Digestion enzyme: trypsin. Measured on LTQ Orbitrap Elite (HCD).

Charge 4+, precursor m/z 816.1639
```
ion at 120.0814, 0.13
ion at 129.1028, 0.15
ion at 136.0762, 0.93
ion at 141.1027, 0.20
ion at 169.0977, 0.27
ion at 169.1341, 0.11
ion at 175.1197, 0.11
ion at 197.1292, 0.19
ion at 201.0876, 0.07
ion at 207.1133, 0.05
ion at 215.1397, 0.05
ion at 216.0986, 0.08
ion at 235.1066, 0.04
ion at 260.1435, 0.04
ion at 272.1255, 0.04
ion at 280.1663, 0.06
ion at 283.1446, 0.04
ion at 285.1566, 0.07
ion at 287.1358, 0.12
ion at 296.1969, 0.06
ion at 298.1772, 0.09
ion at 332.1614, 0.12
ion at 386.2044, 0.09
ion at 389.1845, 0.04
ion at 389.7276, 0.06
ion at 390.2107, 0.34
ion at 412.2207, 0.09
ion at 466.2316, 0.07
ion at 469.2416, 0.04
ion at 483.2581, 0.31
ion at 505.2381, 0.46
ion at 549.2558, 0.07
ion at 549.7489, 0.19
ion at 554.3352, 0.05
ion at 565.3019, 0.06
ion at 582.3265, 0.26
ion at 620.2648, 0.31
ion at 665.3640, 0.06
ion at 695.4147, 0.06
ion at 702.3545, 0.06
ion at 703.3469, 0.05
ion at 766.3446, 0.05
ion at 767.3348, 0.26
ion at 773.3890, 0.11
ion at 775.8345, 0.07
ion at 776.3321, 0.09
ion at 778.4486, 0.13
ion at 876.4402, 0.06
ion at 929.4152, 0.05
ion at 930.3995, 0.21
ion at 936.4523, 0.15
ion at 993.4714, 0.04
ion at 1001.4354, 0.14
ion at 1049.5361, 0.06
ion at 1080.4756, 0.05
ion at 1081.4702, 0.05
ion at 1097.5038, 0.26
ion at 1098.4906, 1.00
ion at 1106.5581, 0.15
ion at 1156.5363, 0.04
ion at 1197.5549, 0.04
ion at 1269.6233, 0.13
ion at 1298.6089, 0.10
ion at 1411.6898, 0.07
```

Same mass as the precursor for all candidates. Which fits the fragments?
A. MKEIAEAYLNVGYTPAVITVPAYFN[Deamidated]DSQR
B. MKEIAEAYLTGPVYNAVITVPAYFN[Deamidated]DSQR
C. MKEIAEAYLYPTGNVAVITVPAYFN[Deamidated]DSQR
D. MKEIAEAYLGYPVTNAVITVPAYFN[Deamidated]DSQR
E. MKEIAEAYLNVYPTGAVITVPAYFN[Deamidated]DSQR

MKEIAEAYLGYPVTNAVITVPAYFN[Deamidated]DSQR, candidate D. b and y ions with a match: 19 for A, 19 for B, 19 for C, 21 for D and 19 for E.

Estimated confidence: 99%
Peak identities:
120.0814,Imm-F
136.0762,Imm-Y
141.1027,int PA-CO
169.0977,int PA
169.1341,int PV-CO
175.1197,y1
197.1292,int PV
201.0876,int AE
207.1133,int AY-CO
215.1397,int IT
216.0986,int TN
235.1066,int AY
260.1435,b2
272.1255,int AEA
280.1663,int PVT-H2O
285.1566,int NAV
287.1358,int TNA
298.1772,int PVT
332.1614,int PAY
386.2044,int VTNA
389.1845,b3
390.2107,y3
412.2207,int PVTN
483.2581,int PVTNA
505.2381,y4
549.7489,y9++
582.3265,int PVTNAV
620.2648,y5
702.3545,b6
767.3348,y6
773.3890,b7
876.4402,b16++
930.3995,y7
936.4523,b8
1001.4354,y8
1049.5361,b9
1080.4756,y9-H2O
1081.4702,y9-NH3
1098.4906,y9
1106.5581,b10
1197.5549,y10
1269.6233,b11
1298.6089,y11
1411.6898,y12